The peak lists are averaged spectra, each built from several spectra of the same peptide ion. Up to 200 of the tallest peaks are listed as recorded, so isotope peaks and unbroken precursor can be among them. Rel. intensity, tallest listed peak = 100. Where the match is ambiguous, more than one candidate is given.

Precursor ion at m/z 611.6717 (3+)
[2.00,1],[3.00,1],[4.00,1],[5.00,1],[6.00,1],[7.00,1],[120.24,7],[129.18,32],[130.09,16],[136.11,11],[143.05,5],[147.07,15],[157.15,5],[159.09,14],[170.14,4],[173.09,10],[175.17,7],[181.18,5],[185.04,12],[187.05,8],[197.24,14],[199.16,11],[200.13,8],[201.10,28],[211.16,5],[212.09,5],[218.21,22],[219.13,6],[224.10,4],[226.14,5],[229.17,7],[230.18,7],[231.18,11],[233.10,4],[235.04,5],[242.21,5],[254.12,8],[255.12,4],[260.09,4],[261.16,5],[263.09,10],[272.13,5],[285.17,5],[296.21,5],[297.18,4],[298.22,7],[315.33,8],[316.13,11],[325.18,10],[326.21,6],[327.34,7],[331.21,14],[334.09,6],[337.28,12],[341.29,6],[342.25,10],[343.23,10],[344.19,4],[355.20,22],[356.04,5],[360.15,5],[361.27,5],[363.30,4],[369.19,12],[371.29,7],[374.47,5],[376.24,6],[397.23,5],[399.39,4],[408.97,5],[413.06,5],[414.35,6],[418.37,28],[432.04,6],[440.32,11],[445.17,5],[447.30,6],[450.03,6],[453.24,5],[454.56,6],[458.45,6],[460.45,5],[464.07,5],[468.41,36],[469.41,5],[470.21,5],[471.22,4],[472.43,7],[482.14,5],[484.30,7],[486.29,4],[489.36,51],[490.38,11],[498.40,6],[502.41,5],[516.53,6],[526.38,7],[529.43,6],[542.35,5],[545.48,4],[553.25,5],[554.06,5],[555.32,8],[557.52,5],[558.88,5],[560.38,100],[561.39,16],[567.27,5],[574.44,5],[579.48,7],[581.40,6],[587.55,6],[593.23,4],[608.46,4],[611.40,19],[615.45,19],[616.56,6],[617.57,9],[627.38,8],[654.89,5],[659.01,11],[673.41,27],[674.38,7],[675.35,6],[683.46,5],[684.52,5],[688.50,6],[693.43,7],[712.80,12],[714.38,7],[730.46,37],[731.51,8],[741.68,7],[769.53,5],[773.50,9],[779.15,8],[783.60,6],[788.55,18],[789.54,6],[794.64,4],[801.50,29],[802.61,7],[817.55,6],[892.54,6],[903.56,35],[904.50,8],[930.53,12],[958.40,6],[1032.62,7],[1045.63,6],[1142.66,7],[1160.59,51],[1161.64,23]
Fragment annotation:
y1 147.07
y2 218.21
y3 331.21
y4 418.37
y5 489.36
y6 560.38
y7 673.41
y8 788.55
y9 903.56
y10 1032.62
b2 242.21
b3 355.20
b4 468.41
b5 615.45
b6 730.46
b7 801.50
b8 930.53
b9 1045.63
b10 1160.59
y1-H2O 129.18
y2-NH3 201.10
y6-H2O 542.35
a3 327.34
a7 773.50
b3-H2O or y7^2 337.28
b3+i 356.04
b4+i 469.41
y5+i 490.38
y6+i 561.39
b5+i 616.56
b6+i 731.51
y8+i 789.54
b7+i 802.61
y9+i 904.50
b10+i 1161.64
Match: KLIIFDAEDDLAASLAK
Probability correct: 99%
Other possibilities: none close
PTMs: none; Molecular formula: C83H137N19O27; Share of listed intensity explained: 49%; Order not fixed by the main ion series: K1-L2

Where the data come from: Taxon: Zea mays. Ion dissociation was performed by HCD. Expect fragment mass errors of up to 0.5 m/z.